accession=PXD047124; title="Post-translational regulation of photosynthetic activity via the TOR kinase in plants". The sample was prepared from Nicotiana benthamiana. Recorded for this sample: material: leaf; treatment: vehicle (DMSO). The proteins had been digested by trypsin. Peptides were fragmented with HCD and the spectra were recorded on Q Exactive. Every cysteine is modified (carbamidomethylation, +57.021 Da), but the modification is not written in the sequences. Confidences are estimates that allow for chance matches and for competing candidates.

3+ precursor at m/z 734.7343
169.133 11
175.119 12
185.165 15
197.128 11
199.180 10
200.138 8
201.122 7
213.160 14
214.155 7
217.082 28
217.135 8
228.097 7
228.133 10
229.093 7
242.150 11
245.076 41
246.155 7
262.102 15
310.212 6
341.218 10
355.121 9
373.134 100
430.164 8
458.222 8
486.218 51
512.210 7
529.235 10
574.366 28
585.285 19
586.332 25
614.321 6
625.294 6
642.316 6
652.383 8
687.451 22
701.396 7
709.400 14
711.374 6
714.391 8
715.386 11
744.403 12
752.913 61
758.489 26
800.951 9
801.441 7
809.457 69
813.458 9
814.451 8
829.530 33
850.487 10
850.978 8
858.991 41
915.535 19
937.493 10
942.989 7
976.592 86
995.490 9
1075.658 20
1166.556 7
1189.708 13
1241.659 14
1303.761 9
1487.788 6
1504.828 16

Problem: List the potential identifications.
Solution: DEQLVISNNNVFAALGTLRK
ID confidence: 99%

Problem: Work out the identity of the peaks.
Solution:
574.37 y5
687.45 y6
758.49 y7
829.53 y8
976.59 y9
1075.66 y10
1189.71 y11
1303.76 y12
652.38 y12²⁺
709.40 y13²⁺
1504.83 y14
752.91 y14²⁺
809.46 y15²⁺
858.99 y16²⁺
915.54 y17²⁺
245.08 b2
373.13 b3
486.22 b4
585.29 b5
200.14 y3-NH3²⁺
1487.79 y14-NH3
744.40 y14-NH3²⁺
800.95 y15-NH3²⁺
850.49 y16-NH3²⁺
355.12 b3-H2O
995.49 b9-H2O
217.08 a2
458.22 a4
185.17 internal-LV-CO
201.12 internal-IS
213.16 internal-LV
214.16 internal-QL-CO
229.09 internal-NN
242.15 internal-QL
341.22 internal-QLV

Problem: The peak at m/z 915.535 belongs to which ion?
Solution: The identity of the m/z 915.535 peak is y17²⁺: the last 17 residues (LVISNNNVFAALGTLRK), charge 2+.

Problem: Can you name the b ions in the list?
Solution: b2, b3, b4 and b5.

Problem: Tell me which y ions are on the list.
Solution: y5, y6, y7, y8, y9, y10, y11, y12, y13, y14, y15, y16 and y17.

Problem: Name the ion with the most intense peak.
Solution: The peak at m/z 373.134 is assigned to b3, which represents the first 3 residues (DEQ), charge 1+.